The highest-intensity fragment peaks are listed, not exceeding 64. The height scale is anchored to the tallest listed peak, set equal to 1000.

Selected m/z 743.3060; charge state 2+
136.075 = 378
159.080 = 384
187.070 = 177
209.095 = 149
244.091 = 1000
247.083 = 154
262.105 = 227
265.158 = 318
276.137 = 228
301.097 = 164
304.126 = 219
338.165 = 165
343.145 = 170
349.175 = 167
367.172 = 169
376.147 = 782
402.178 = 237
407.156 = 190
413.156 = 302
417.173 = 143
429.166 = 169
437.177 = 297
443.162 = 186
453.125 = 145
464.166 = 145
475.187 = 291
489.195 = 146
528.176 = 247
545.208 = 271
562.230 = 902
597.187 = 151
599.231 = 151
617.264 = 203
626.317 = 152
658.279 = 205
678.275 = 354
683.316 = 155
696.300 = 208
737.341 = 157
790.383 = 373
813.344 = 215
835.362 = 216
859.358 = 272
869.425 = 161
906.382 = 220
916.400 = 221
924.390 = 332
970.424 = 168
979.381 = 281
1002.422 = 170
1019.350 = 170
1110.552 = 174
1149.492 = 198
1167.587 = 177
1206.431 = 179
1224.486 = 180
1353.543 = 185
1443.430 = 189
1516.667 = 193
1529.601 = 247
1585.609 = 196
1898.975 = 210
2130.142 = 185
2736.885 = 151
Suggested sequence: GTYDAGMDIWGGEN, 0.90
Modifications: none
Chemical formula: C63H88N16O24S
Calculated monoisotopic mass: 1484.5878 Da
Precursor mass error: +6.5 ppm
Matched intensity: 41%
Bonds covered: 6 of 13
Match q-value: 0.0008
Neutral mass: 1484.597 Da
Residues the ladder does not order: G1-T2, Y3-D4, A5-I9
What each peak is:
136.075 = 378 [immonium Y]
159.080 = 384 [b2+]
187.070 = 177 [?]
209.095 = 149 [?]
244.091 = 1000 [y2-H2O+]
247.083 = 154 [?]
262.105 = 227 [y2+]
265.158 = 318 [?]
276.137 = 228 [?]
301.097 = 164 [?]
304.126 = 219 [b3-H2O+]
338.165 = 165 [?]
343.145 = 170 [?]
349.175 = 167 [?]
367.172 = 169 [?]
376.147 = 782 [y4+]
402.178 = 237 [?]
407.156 = 190 [int. YDAG]
413.156 = 302 [?]
417.173 = 143 [?]
429.166 = 169 [?]
437.177 = 297 [b4+]
443.162 = 186 [?]
453.125 = 145 [?]
464.166 = 145 [?]
475.187 = 291 [?]
489.195 = 146 [?]
528.176 = 247 [?]
545.208 = 271 [y5-NH3+]
562.230 = 902 [y5+]
597.187 = 151 [?]
599.231 = 151 [?]
617.264 = 203 [?]
626.317 = 152 [?]
658.279 = 205 [y6-NH3+]
678.275 = 354 [b7-H2O+]
683.316 = 155 [?]
696.300 = 208 [?]
737.341 = 157 [?]
790.383 = 373 [?]
813.344 = 215 [?]
835.362 = 216 [?]
859.358 = 272 [?]
869.425 = 161 [?]
906.382 = 220 [b9-H2O+]
916.400 = 221 [?]
924.390 = 332 [b9+]
970.424 = 168 [?]
979.381 = 281 [?]
1002.422 = 170 [?]
1019.350 = 170 [?]
1110.552 = 174 [?]
1149.492 = 198 [b11-H2O+]
1167.587 = 177 [?]
1206.431 = 179 [?]
1224.486 = 180 [b12+]
1353.543 = 185 [b13+]
1443.430 = 189 [?]
1516.667 = 193 [?]
1529.601 = 247 [?]
1585.609 = 196 [?]
1898.975 = 210 [?]
2130.142 = 185 [?]
2736.885 = 151 [?]

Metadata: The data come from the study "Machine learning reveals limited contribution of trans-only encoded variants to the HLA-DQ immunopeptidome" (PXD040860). The sample is from Homo sapiens. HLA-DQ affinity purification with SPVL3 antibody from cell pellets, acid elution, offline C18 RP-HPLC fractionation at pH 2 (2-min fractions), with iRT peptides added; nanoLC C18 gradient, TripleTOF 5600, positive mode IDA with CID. The sample: run type: fraction series; strain: IHW09075; material: HLA-homozygous B lymphoblastoid cells; medium: RPMI with 15% fetal bovine serum and sodium pyruvate; extract: HLA-DQ-bound peptides (SPVL3 antibody affinity eluate); fraction: RP-HPLC fraction 22. No protease digestion was performed before the peptides were measured. The experiment used TripleTOF 5600 as its mass spectrometer.